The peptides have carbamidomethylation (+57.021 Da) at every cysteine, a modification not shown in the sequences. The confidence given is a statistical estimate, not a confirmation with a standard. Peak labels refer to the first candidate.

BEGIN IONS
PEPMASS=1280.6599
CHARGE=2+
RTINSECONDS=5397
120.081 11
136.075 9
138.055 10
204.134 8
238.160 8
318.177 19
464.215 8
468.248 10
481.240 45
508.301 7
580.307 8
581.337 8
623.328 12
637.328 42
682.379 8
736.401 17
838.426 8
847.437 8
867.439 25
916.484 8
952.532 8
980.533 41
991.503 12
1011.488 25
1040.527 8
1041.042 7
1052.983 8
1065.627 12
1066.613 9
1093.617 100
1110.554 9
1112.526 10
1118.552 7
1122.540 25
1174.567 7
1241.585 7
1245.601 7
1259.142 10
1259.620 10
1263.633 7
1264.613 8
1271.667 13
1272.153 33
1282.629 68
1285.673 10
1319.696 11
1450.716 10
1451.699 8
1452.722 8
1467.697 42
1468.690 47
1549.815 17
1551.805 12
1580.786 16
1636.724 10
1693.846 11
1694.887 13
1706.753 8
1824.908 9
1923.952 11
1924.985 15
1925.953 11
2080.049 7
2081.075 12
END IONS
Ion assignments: y(2) +GK (204.134), y(3) +N (318.177), y(4) +Y (481.240), y(5) +V (580.307), y(6) +G (637.328), y(7) +V (736.401), y(10) +GSM (1011.488), y(11) +V (1110.554), y(12) +M (1241.585), y(14) +PE (1467.697), y(15) +L (1580.786), b(4) (508.301), b(5) +D (623.328), b(7) +MI (867.439), b(8) +I (980.533), b(9) +L (1093.617), b(11) +PE (1319.696), b(13) +MV (1549.815), b(15) +GS (1693.846), b(15)(2+) (847.437), b(16) +M (1824.908), b(17) +V (1923.952), b(19) +GV (2080.049), b(19)(2+) (1040.527), y(4)-NH3 (464.215), b(15)-H2O(2+) (838.426), a(8) (952.532), parent-H2O(2+) (1271.667), parent-NH3(2+) (1272.153), immonium Y (136.075), y(14)+i (1468.690)
Shortlist:
- THLRDMIILPEMVGSMVGVYNGK - secure
Modifications: none; Elemental formula: C112H186N30O32S3; Theoretical neutral mass: 2559.3012 Da; Intensity explained: 62%; Organism: Homo sapiens; Precursor neutral mass: 2559.305 Da; Order not fixed by the main ion series: T1-R4, M6-I7, P10-E11, G14-S15, G22-K23

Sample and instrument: The sample originates from Homo sapiens. The sample: extract: whole proteome; method: triplex SILAC (light/medium/heavy), basic reversed-phase fractionation, Q Exactive; silac mix: light lenalidomide 1 uM, medium lenalidomide 10 uM, heavy DMSO; fraction: 10. Protein cleavage by trypsin. Fragmented by HCD.